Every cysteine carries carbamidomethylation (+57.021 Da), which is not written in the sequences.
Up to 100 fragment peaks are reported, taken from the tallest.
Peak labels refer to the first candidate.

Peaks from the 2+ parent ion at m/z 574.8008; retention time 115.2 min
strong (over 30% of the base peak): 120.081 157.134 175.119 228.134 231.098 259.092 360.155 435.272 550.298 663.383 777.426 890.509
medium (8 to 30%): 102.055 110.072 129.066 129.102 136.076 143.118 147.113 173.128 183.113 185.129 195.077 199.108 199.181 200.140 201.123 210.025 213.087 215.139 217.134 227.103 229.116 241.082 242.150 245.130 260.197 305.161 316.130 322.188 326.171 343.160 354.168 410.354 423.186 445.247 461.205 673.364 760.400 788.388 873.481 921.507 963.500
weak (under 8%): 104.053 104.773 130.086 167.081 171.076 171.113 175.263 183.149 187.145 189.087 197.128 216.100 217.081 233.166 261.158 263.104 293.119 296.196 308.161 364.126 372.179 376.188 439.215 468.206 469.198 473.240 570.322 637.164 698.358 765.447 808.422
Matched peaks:
a(1)+	102.055
F immonium	120.081
y(1)+	175.119
int. LN-CO	200.140
int. ID-CO	201.123
int. LN	228.134
int. ID	229.116
a(2)+	231.098
int. LF-CO	233.166
b(2)-H2O+	241.082
b(2)+	259.092
int. LF	261.158
y(2)-NH3+	305.161
y(2)+	322.188
int. NID	343.160
b(3)-H2O+	354.168
b(3)+	372.179
int. DLF	376.188
y(3)+	435.272
b(4)-H2O+	468.206
b(4)-NH3+	469.198
y(4)+	550.298
y(5)+	663.383
y(6)-NH3+	760.400
y(6)+	777.426
y(7)-NH3+	873.481
y(7)+	890.509
Peptide call: EELNIDLFR, probability 0.99
Chemical formula: C51H81N13O17
Precursor mass error: -0.3 ppm
Matched intensity: 56%
From protein: Uncharacterized protein (DPMN_156142, A0A9D4FP92)
Protein positions: 388-396
Observed mass: 1147.587 Da
Peptide ends: one end was not made by the enzyme
Stretches of unproven order: none

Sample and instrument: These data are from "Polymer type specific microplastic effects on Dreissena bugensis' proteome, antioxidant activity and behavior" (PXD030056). Sample source (organism): Dreissena rostriformis bugensis. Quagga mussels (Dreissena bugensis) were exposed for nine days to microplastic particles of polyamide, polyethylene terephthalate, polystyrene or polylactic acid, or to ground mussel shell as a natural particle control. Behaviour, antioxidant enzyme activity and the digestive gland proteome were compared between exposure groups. Experimental condition: material: digestive gland. Digestion: trypsin. The instrument was Q Exactive HF-X.